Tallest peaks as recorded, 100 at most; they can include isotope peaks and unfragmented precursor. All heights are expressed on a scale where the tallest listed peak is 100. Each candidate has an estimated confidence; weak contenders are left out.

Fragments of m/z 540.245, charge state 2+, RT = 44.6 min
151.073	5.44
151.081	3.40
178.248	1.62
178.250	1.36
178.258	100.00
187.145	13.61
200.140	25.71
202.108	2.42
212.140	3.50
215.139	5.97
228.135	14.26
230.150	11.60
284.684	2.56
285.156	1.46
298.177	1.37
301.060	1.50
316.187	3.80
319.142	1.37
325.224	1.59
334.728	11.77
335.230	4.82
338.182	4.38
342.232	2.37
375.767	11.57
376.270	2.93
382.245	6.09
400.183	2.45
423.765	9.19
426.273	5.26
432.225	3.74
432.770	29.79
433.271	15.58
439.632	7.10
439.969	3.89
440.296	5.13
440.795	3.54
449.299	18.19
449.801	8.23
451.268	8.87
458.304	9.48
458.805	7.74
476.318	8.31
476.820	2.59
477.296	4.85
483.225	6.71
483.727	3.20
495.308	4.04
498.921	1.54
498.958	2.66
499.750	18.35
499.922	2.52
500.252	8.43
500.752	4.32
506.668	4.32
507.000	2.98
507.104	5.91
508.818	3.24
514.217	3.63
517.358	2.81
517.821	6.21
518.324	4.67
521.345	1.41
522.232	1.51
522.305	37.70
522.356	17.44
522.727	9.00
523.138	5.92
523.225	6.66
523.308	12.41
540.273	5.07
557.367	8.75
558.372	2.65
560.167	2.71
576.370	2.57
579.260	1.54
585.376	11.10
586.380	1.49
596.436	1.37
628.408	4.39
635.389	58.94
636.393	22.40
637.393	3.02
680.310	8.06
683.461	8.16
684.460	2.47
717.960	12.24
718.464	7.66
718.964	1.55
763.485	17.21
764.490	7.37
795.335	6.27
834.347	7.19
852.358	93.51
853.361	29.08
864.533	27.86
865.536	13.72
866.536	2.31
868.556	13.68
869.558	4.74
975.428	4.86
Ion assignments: y2 +HY = 319.14, y3 +L = 432.23, y4 +M[Oxidation] = 579.26, y5 +T = 680.31, y6 +D = 795.34, y7 +G = 852.36, y8^2 +L = 483.23, b2 +NL = 228.14, b3 +G = 285.16, b4 +D = 400.18, y7-H2O = 834.35, a2 = 200.14, y8^2 isotope = 483.73, y7 isotope = 853.36
Potential peptides:
1. NLGDTM[Oxidation]LHY [0.99]
PTMs: oxidation on M6; Elemental formula: C46H70N12O16S; Monoisotopic mass: 1078.4753 Da; Matched intensity: 21%; Cleavages seen: 7 of 8; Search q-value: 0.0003; Protein match: Synaptojanin-1 (SYNJ1, O43426); Protein positions: 69-77
Probable second peptide in the scan: TLTKIALRY, 2+, precursor 539.83. Ions: b2 = 215.14, b3 = 316.19, y2 = 338.18, y3 = 451.27, y4 = 522.31, b5 = 557.37, b6 = 628.41, y5 = 635.39, y6 = 763.49, y7 = 864.53

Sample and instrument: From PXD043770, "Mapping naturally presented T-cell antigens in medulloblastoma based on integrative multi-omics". Species sampled: Homo sapiens. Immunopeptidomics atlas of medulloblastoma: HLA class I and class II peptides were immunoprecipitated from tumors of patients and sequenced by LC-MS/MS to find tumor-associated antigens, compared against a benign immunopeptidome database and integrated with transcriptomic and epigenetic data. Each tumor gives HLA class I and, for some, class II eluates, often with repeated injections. The sample: material: brain tumor tissue; clinical group: medulloblastoma; extract: HLA class I immunoprecipitation (W6/32). No protease digestion was performed before the peptides were measured. The instrument in this experiment was Orbitrap Fusion Lumos; ions were fragmented by CID.